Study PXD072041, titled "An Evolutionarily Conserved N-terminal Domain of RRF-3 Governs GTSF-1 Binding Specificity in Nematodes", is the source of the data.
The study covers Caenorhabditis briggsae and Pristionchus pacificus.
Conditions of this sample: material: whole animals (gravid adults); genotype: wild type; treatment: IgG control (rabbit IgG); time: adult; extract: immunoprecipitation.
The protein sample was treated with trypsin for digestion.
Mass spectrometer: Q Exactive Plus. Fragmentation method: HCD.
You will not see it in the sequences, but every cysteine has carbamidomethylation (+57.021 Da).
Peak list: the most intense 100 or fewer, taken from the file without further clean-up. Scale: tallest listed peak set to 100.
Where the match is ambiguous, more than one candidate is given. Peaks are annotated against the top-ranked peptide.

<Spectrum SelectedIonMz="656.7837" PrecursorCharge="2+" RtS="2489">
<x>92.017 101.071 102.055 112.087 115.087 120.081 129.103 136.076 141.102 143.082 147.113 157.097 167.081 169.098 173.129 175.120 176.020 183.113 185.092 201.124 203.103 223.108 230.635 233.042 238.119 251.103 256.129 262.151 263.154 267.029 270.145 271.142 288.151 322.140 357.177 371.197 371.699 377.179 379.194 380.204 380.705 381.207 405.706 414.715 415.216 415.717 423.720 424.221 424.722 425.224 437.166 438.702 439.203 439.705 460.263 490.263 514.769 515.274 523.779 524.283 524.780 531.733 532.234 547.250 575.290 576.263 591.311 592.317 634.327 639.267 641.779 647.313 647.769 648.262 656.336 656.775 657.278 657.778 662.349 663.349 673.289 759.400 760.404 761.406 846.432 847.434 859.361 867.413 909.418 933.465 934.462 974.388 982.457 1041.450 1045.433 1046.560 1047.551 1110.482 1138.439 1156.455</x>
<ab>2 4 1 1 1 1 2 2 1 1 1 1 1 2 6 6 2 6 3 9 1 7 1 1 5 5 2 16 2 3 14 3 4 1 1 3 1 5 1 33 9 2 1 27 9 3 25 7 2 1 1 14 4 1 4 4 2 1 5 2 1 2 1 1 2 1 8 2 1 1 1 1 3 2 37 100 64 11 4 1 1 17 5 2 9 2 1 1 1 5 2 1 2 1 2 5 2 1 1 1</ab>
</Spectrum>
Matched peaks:
ion	m/z
y1 +R	175.12
y3 +RE	460.26
y4 +D	575.29
y6^2 +WD	438.70
y8^2 +AD	531.73
b2 +SY	251.10
b3 +A	322.14
b4 +D	437.17
b9	1138.44
y5-NH3	673.29
y7-NH3	974.39
y8-NH3	1045.43
a2	223.11
precursor-NH3^2	648.26
imm E	102.06
imm R-NH3	112.09
imm Y	136.08
y6^2+i	439.20
y6^2+2i	439.71
y8^2+i	532.23
Shortlist:
#1 SYADWDDRER (prob. 99%)
Modified residues: none
Theoretical neutral mass: 1311.5480 Da
Bond coverage: 6 of 9
Species: Pristionchus pacificus